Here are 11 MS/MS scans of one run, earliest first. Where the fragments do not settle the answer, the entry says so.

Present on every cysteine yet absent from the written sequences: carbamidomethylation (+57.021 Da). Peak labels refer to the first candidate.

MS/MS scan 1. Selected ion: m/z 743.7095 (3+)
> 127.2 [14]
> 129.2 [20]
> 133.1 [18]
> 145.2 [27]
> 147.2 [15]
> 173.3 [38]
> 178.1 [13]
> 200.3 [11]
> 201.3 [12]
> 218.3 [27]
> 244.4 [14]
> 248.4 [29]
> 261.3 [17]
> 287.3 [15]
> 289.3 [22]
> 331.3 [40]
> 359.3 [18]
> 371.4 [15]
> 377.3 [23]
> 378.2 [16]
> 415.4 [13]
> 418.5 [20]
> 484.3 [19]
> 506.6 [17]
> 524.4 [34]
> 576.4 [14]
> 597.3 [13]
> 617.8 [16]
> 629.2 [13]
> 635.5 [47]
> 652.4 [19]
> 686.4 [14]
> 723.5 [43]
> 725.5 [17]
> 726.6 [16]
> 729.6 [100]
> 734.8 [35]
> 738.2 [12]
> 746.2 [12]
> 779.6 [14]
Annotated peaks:
147.2,y1+ +K
331.3,y3+ +PS
418.5,y4+ +S
576.4,y6+ +AS
629.2,y13++
779.6,y16++ +TAE
173.3,b2+ +TA
244.4,b3+ +A
415.4,b4+ +K(carb)
129.2,y1-H2O+
145.2,a2+
738.2,precursor-H2O+++
Call: TAAK(carb)GEATAERPGEAAVASSPSK
Match confidence: 0.35
Could also be: none

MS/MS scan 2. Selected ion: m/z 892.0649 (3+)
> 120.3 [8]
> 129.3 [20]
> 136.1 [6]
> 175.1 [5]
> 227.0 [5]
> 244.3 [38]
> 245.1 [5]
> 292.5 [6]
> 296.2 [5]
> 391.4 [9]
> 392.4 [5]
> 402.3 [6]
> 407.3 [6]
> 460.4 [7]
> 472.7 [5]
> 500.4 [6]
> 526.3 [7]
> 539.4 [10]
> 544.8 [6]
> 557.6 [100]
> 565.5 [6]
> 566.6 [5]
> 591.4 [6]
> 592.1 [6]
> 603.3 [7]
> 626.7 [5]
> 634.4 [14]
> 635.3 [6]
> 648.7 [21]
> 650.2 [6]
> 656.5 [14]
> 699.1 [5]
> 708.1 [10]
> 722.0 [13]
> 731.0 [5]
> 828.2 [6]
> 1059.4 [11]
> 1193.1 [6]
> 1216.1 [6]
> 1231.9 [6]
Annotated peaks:
244.3,y2+ +PK
460.4,y4+ +SE
557.6,y5+ +P
656.5,y6+ +V
407.3,b3+ +YKD
565.5,b5+ +SA
592.1,b10++
648.7,b11++ +I
722.0,b12++ +F
1059.4,b18++
129.3,y1-H2O+
539.4,y5-H2O+
120.3,F immonium
Call: YKDSAQKDDMIFEDCGNVPSEPK selected as M+1
Match confidence: 0.70
Could also be: YKDSAQKDDMIFEDCGN(deam)VPSEPK (0.15)
Species: Mus musculus

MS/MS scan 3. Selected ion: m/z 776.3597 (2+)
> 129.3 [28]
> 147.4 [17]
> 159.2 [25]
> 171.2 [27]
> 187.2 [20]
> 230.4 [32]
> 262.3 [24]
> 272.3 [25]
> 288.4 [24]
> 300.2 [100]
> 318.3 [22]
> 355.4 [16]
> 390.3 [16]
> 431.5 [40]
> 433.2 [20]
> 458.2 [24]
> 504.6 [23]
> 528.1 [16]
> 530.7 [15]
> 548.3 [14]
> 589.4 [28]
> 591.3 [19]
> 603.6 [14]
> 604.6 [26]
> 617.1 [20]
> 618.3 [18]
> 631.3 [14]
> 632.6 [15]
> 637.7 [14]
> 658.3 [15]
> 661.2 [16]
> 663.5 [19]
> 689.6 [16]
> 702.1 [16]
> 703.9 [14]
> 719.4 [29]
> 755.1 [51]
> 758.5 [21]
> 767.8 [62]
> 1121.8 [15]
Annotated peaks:
262.3,y2+ +DK
433.2,y3+ +K(carb)
504.6,y4+ +A
591.3,y5+ +S
719.4,y6+ +Q
1121.8,y9+ +WSE
171.2,b2+ +LG
300.2,b3+ +E
431.5,b4+ +M
617.1,b5+ +W
129.3,y1-H2O+
272.3,a3+
589.4,a5+
767.8,precursor-H2O++
159.2,W immonium
Call: LGEMWSEQSAK(carb)DK
Match confidence: 0.85
Could also be: none
Modifications: carbamylation on K11 | Monoisotopic mass: 1550.7035 Da | Bond coverage: 9 of 12 | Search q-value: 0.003 | Residues the ladder does not order: L1-G2, S6-E7, D12-K13

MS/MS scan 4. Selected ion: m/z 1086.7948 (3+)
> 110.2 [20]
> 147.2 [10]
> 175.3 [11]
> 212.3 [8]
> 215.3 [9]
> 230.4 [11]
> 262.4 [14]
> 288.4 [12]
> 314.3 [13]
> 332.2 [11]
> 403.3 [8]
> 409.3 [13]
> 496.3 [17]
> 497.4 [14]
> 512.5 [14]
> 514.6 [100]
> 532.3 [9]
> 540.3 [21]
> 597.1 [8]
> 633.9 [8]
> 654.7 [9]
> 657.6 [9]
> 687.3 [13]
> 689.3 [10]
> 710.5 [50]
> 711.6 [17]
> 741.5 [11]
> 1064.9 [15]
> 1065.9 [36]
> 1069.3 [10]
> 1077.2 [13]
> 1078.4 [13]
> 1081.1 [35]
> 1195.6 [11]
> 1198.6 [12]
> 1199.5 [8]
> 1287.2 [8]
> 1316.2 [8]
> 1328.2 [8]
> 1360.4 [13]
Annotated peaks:
147.2,y1+ +K
409.3,y3+ +FD
496.3,y4+ +S
741.5,y7+ +SGT
1360.4,y23++
332.2,b3+ +MTV
403.3,b4+ +A
540.3,b5+ +H
687.3,b6+ +M(ox)
689.3,b11++
1198.6,y11-NH3+
314.3,b3-H2O+
1081.1,precursor-H2O+++
110.2,H immonium
1199.5,y11-NH3+ iso1
Call: MTVAHM(ox)WFDNQIHEADTTEDQ(deam)SGTSFDK
Match confidence: 0.30
Could also be: MTVAHM(ox)WFDN(deam)QIHEADTTEDQSGTSFDK (0.20); MTVAHM(ox)WFDNQ(deam)IHEADTTEDQSGTSFDK (0.15); MTVAHM(ox)WFDNQIHEADTTEDQSGTSFDK selected as M+1 (0.10)

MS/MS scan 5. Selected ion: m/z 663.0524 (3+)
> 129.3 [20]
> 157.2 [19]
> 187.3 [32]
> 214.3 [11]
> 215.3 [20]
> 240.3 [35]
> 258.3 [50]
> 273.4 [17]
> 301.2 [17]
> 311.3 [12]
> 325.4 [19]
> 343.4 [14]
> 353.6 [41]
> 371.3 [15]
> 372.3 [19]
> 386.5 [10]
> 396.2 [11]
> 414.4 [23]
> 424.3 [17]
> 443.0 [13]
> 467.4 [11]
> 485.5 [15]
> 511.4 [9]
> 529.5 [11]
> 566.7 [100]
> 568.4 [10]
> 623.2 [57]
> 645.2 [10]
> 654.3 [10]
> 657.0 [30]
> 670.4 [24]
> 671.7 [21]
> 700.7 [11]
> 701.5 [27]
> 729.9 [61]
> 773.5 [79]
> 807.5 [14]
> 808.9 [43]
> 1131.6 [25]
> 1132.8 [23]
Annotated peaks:
670.4,y6+
807.5,y7+ +H
566.7,y10++ +PN(deam)I
623.2,y11++ +L
701.5,y13++ +GV
729.9,y14++ +G
773.5,y15++ +S
808.9,y16++ +A
157.2,b2+ +GV
258.3,b3+ +T
371.3,b4+ +I
529.5,b6+ +AS
240.3,b3-H2O+
424.3,b5-H2O+
511.4,b6-H2O+
568.4,b7-H2O+
343.4,a4+
414.4,a5+
129.3,a2+ or y1-H2O+
Call: GVTIASGGVLPN(deam)IHPELLAK
Match confidence: 0.75
Could also be: GVTIASGGVLPNIHPELLAK selected as M+1 (0.05)

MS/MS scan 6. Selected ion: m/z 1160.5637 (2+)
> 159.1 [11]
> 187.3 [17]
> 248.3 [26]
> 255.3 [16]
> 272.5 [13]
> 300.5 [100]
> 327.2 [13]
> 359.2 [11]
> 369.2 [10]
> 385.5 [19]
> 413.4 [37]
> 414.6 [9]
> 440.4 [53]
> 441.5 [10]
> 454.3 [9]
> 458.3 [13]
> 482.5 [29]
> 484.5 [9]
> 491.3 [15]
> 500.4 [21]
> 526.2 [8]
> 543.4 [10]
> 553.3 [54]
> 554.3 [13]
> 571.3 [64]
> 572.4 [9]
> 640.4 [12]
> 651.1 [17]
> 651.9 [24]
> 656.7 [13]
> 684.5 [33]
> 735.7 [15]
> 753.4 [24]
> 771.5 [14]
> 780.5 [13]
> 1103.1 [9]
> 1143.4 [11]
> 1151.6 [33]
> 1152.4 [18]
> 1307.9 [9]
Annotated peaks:
248.3,y2+ +TK
491.3,y4+ +NE
780.5,y6+ +EC
1307.9,y10+
187.3,b2+ +DA
300.5,b3+ +L
413.4,b4+ +L
500.4,b5+ +S
571.3,b6+ +A
684.5,b7+ +L
771.5,b8+ +S
359.2,y3-H2O+
482.5,b5-H2O+
553.3,b6-H2O+
753.4,b8-H2O+
159.1,a2+
385.5,a4+
543.4,a6+
554.3,b6-H2O+ iso1
572.4,b6+ iso1
Call: DALLSALSIQNYHLECNETK selected as M+1
Match confidence: 0.35
Could also be: DALLSALSIQ(deam)NYHLECNETK (0.30); DALLSALSIQN(deam)YHLECNETK (0.20)

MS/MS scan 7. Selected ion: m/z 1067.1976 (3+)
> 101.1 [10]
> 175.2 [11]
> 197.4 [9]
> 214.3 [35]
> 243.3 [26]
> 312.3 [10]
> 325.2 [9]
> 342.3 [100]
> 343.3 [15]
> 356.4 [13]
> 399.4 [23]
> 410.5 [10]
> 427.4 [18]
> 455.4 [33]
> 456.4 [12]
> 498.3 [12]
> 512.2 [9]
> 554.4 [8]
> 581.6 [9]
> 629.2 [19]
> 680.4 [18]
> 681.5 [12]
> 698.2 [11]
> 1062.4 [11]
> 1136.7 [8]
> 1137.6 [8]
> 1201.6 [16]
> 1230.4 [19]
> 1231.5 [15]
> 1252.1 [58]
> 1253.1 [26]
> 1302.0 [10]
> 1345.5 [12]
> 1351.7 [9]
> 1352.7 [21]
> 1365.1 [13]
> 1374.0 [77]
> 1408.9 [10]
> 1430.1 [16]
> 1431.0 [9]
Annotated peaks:
175.2,y1+ +R
312.3,y2+ +H
399.4,y3+ +S
498.3,y4+ +V
1136.7,y20++
1252.1,y22++ +TE
1430.1,y26++
214.3,b2+ +VN
342.3,b3+ +Q
455.4,b4+ +I
512.2,b5+ +G
1351.7,b25++
325.2,b3-NH3+
680.4,b7-H2O+
427.4,a4+
629.2,y5+ or b12++
456.4,b4+ iso1
Call: VNQIGSVTESIQACK(carb)LAQSNGWGVMVSHR
Match confidence: 0.15
Could also be: VNQIGSVTESLQACK(carb)LAQSNGWGVMVSHR (0.15)

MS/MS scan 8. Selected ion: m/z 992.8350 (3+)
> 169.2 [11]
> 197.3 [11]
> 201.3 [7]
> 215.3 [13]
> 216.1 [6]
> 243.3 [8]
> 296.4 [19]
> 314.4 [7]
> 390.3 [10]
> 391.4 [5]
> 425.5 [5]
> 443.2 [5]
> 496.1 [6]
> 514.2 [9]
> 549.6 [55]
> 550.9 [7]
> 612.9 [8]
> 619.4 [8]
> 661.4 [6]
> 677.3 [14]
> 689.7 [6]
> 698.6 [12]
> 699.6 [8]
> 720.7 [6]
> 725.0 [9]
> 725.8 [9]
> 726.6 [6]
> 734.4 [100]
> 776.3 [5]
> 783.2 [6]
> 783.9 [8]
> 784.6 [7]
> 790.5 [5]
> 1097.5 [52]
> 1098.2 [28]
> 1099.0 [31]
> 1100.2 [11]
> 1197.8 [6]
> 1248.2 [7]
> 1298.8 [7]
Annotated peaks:
390.3,y3+ +SQR
619.4,y5+ +ND
1097.5,y9+
549.6,y9++
243.3,b2+ +EI
314.4,b3+ +A
443.2,b4+ +E
514.2,b5+ +A
677.3,b6+ +Y
790.5,b7+ +L
698.6,b13++
296.4,b3-H2O+
496.1,b5-H2O+
725.0,b14-H2O++
215.3,a2+
Call: EIAEAYLGHPVTNAVITVPAYFNDSQR selected as M+1
Match confidence: 0.45
Could also be: EIAEAYLGHPVTN(deam)AVITVPAYFNDSQR (0.35)

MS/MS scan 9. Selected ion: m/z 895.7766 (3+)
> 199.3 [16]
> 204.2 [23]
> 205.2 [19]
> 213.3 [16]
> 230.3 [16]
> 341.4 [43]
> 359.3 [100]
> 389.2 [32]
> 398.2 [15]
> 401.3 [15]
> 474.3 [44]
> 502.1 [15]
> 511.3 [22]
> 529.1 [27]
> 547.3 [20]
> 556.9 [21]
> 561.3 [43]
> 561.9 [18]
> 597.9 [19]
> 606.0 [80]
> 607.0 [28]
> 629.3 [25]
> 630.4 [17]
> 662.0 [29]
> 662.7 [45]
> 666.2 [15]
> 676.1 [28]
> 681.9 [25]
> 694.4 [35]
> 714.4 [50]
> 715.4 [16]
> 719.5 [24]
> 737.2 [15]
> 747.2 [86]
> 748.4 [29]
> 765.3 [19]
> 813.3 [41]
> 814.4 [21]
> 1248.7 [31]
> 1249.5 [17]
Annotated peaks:
359.3,y3+ +PDK
474.3,y4+ +D
561.3,y5+ +S
747.2,y6+ +W
1248.7,y10+
401.3,b3+ +IMR
714.4,b6+ +PTD
813.3,b7+ +V
606.0,b11++
662.7,b12++ +L
715.4,b6+ iso1
748.4,y6+ iso1
814.4,b7+ iso1
1249.5,y10+ iso1
Call: IMRPTDVPDQGLLCDLLWSDPDK selected as M+1
Match confidence: 0.90
Could also be: none
Modifications: only the fixed ones | Monoisotopic mass: 2683.2986 Da | Bond coverage: 10 of 22 | Residues the ladder does not order: I1-R3, P4-D6, P8-G11, C14-L17, P21-K23

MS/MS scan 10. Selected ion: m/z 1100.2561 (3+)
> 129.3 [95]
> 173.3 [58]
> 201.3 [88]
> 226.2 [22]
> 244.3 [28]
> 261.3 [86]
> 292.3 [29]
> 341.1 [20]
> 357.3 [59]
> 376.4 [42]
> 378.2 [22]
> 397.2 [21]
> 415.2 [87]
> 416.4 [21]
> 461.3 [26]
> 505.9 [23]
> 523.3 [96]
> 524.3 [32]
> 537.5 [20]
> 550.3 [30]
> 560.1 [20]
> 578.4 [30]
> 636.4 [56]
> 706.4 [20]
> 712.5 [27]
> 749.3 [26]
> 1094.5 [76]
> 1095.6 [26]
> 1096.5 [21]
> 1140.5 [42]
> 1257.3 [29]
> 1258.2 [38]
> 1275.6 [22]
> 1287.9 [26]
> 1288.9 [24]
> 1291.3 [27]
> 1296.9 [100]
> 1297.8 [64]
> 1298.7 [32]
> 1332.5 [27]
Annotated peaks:
261.3,y2+ +NK
376.4,y3+ +D
523.3,y4+ +F
636.4,y5+ +I
749.3,y6+ +L
1296.9,y22++
201.3,b2+ +SI
415.2,b4+ +VD
578.4,b5+ +Y
706.4,b6+ +K
560.1,b10++
1275.6,b22++
129.3,y1-H2O+
244.3,y2-NH3+
1287.9,y22-H2O++
397.2,b4-H2O+
173.3,a2+
550.3,a5+
524.3,y4+ iso1
Call: SIVDYKPSLDLLEQQHQLIQEALIFDNK selected as M+1
Match confidence: 0.80
Could also be: none

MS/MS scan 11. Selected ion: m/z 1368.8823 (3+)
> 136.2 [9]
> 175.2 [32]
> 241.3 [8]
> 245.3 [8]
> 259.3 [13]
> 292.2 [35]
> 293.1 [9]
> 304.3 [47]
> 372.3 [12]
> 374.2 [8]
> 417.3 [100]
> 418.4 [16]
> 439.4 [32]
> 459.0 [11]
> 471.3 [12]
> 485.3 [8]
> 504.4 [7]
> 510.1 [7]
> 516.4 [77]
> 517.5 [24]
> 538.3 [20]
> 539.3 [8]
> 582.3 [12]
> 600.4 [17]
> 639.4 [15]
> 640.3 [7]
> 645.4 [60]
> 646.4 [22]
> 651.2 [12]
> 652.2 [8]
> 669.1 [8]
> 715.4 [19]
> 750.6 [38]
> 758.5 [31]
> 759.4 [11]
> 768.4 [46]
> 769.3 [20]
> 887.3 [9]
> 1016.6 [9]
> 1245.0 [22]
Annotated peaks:
175.2,y1+ +R
304.3,y2+ +E
417.3,y3+ +L
516.4,y4+ +V
645.4,y5+ +E
758.5,y6+ +L
1016.6,y8+ +EE
292.2,b2+ +YQ
439.4,b3+ +F
538.3,b4+ +V
639.4,b5+ +T
768.4,b6+ +E
136.2,Y immonium
418.4,y3+ iso1
517.5,y4+ iso1
539.3,b4+ iso1
640.3,b5+ iso1
646.4,y5+ iso1
759.4,y6+ iso1
769.3,b6+ iso1
Call: YQFVTEPEDEEDEEDEEEEEDDEDLEELEVLER selected as M+1
Match confidence: 0.80
Could also be: none

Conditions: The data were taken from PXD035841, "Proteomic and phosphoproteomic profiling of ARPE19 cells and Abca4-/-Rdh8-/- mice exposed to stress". The study covers Homo sapiens and Mus musculus. The study examines proteomic and phosphoproteomic changes caused by stress and modulated by phosphodiesterase inhibitors, using SILAC-labelled ARPE19 cells and retinas of light-sensitive Abca4/Rdh8 double-knockout mice. Mouse retinas were compared after bright-light stress versus unstressed controls, and after inhibitor versus vehicle treatment. The runs here are label-free retina proteome runs from one apparent group. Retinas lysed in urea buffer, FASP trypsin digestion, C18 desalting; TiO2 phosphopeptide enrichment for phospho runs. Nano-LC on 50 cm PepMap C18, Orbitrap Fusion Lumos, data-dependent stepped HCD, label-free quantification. Conditions of this sample: genotype: Abca4-/-Rdh8-/- double knockout; material: retina. Protease for the digest: trypsin. Fragmentation was carried out by HCD, with Orbitrap Fusion Lumos as the instrument. Fragments were measured at unit resolution, so match them within 0.5 m/z.